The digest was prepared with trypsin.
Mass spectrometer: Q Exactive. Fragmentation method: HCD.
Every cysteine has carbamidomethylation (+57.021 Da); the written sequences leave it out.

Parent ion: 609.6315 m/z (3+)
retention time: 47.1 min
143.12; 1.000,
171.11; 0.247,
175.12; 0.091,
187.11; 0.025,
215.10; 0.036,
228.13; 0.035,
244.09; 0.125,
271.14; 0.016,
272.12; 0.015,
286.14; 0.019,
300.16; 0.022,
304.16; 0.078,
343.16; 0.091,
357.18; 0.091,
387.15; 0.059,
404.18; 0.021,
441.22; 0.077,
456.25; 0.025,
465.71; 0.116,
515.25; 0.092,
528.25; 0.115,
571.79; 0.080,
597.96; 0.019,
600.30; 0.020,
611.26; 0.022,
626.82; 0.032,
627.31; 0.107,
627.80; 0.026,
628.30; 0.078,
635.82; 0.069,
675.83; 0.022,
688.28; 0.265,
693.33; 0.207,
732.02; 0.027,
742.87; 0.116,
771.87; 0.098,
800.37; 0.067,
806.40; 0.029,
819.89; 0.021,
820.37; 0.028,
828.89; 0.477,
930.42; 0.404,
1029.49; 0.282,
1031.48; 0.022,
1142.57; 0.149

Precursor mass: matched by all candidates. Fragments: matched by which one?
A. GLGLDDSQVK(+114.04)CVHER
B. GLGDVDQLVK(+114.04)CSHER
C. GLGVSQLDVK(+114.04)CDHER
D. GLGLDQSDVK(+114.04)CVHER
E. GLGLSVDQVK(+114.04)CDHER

Selected: B, GLGDVDQLVK(+114.04)CSHER.

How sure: high, 99%
Peak labels: 175.12 = y1, 304.16 = y2, 441.22 = y3, 528.25 = y4, 688.28 = y5, 930.42 = y6, 465.71 = y6(2+), 1029.49 = y7, 515.25 = y7(2+), 1142.57 = y8, 571.79 = y8(2+), 635.82 = y9(2+), 693.33 = y10(2+), 742.87 = y11(2+), 800.37 = y12(2+), 828.89 = y13(2+), 171.11 = b2, 228.13 = b3, 343.16 = b4, 626.82 = y9-18(2+), 627.31 = y9-17(2+), 819.89 = y13-18(2+), 820.37 = y13-17(2+), 143.12 = a2, 187.11 = internal DV-28, 215.10 = internal DV, 244.09 = internal DQ, 272.12 = internal GDV, 286.14 = internal LGD, 357.18 = internal DQL, 387.15 = internal GDVD, 456.25 = internal VDQL